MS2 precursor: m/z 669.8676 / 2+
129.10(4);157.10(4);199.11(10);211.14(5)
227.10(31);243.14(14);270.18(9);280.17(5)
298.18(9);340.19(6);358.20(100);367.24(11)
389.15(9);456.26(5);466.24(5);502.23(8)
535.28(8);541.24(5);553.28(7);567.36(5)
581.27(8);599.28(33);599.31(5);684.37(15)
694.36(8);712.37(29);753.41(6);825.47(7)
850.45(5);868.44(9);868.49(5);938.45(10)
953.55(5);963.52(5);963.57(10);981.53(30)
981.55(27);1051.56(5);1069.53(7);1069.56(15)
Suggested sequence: GVLPLSWDIPEL
Confidence: secure
PTMs: none
Calculated mass: 1337.7231 Da
Intensity explained: 65%
Backbone bonds with an ion: 6 of 11
Taxon: Homo sapiens
Fragment annotation:
| m/z | ion |
|---|---|
| 358.20 | y3 |
| 1069.56 | y9 |
| 157.10 | b2 |
| 270.18 | b3 |
| 367.24 | b4 |
| 567.36 | b6 |
| 868.44 | b8 |
| 981.53 | b9 |
| 243.14 | y2-H2O |
| 340.19 | y3-H2O |
| 1051.56 | y9-H2O |
| 850.45 | b8-H2O |
| 963.52 | b9-H2O |
| 129.10 | a2 |
| 953.55 | a9 |
| 211.14 | int LP |
| 280.17 | int PLS-H2O |
| 298.18 | int PLS |
| 389.15 | int SWD |
| 502.23 | int LSWD |
| 599.28 | int PLSWD |
| 712.37 | int PLSWDI |

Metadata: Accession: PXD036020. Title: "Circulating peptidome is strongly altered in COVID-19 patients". organism=Homo sapiens. Sample conditions: material: citrate plasma; extract: peptides (anion exchange enrichment, C18 SPE); clinical group: SARS-CoV-2 negative control. The peptides were measured without protease digestion. The peptides were measured on Q Exactive Plus.